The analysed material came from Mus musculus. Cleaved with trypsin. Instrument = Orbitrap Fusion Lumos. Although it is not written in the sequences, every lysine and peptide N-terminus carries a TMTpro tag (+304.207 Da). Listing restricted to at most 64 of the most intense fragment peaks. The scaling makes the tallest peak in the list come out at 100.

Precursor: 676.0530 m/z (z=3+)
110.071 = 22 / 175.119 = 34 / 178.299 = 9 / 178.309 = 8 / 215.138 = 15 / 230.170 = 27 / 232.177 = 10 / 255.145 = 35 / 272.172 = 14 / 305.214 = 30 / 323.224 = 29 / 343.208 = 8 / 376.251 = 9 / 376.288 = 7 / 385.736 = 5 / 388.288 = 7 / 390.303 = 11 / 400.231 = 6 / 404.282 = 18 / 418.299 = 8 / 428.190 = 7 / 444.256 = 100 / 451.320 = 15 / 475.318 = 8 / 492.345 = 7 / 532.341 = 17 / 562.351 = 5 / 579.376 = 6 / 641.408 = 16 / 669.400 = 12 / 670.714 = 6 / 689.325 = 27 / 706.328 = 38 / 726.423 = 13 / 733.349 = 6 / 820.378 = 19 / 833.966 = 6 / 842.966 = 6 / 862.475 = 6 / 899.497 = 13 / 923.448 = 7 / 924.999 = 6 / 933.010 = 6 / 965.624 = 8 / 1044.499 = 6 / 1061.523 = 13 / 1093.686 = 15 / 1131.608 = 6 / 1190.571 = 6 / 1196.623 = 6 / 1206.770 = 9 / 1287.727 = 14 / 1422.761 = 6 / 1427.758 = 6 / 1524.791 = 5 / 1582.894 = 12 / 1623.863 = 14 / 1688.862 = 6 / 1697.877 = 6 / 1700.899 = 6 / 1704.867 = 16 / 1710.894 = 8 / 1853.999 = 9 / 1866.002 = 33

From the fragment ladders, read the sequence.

The neutral mass of the precursor (m/z 676.0530, 3+) is 2025.137 Da.

y ions, from the C-terminus, starting at water plus a proton (19.018):
y1 175.119: +156.101 = R
y2 272.172: +97.053 = P
y3 343.208: +71.036 = A
y4 444.256: +101.048 = T
y? 733.349: +289.093 = tentatively C + W, order unknown
y? 820.378: +87.029 = S
y? 1061.523: +241.145 = tentatively L/I + Q, order unknown
y? 1190.571: +129.048 = E
End of the y ladder to MH+: 835.57 = tentatively K(+304.21) + V, after taking off the terminal +304.21, order unknown

From a start of one proton (1.007), the b ions read from the N-terminal end:
b1 404.282: +403.275 = V with the terminal +304.21
b3 965.624: +561.342 = tentatively E + K(+304.21), order unknown
b4 1093.686: +128.062 = Q
b5 1206.770: +113.084 = L/I
b? 1582.894: +376.124 = unidentified residues

Given the precursor mass, the b ion at 404.282 and the y ion at 1190.571 break bonds that are 432.30 apart: K(+304.21)

What the steps support is VKEQLS[289.093]TAPR; they leave the rest open. Leu and Ile weigh the same, so both are written L.

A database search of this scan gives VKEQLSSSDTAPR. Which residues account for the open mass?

SSD accounts for the 289.093 gap (calc. 289.091).
Whole peptide: calculated 2025.135 Da, measured 2025.137.

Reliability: 99%
Peak assignments:
| m/z | ion |
|---|---|
| 175.119 | y1 |
| 272.172 | y2 |
| 343.208 | y3 |
| 444.256 | y4 |
| 733.349 | y7 |
| 820.378 | y8 |
| 1061.523 | y10 |
| 1190.571 | y11 |
| 404.282 | b1 |
| 965.624 | b3 |
| 1093.686 | b4 |
| 1206.770 | b5 |
| 1582.894 | b9 |
| 255.145 | y2-NH3 |
| 1044.499 | y10-NH3 |
| 833.966 | b10-NH3²⁺ |
| 376.288 | a1 |
| 305.214 | cleaved tag |